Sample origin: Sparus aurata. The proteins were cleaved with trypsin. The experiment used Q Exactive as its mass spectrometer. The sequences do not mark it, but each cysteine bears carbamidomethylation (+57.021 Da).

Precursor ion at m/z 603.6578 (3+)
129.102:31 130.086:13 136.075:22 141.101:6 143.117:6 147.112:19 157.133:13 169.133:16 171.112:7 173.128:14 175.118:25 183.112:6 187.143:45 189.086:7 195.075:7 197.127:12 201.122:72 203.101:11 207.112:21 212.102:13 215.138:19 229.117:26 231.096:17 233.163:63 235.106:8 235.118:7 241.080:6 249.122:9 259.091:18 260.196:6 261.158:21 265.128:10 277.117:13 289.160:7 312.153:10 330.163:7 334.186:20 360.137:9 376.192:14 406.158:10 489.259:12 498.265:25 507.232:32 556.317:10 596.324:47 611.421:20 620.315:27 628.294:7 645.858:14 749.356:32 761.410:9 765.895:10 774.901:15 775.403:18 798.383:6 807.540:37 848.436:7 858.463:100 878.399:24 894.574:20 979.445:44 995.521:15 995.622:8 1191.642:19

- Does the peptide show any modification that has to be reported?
  No, none to report.

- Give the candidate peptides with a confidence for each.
  LFEEVPVHPSAVISER (prob. 99%)

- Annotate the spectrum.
  175.118 -> y(1), 233.163 -> a(2), 261.158 -> b(2), 312.153 -> internal ISE-H2O, 330.163 -> internal ISE, 334.186 -> internal PVH, 406.158 -> internal FEE, 489.259 -> y(9)-H2O²⁺, 498.265 -> y(9)²⁺, 596.324 -> y(11)²⁺, 645.858 -> y(12)²⁺, 761.410 -> y(7), 765.895 -> y(14)-H2O²⁺, 774.901 -> y(14)²⁺, 775.403 -> y(14)²⁺+i, 848.436 -> y(15)²⁺, 858.463 -> y(8), 995.521 -> y(9), 1191.642 -> y(11)

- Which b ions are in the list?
  b2.

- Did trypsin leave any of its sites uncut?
  None were missed.

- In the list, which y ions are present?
  y1, y7, y8, y9, y11, y12, y14 and y15.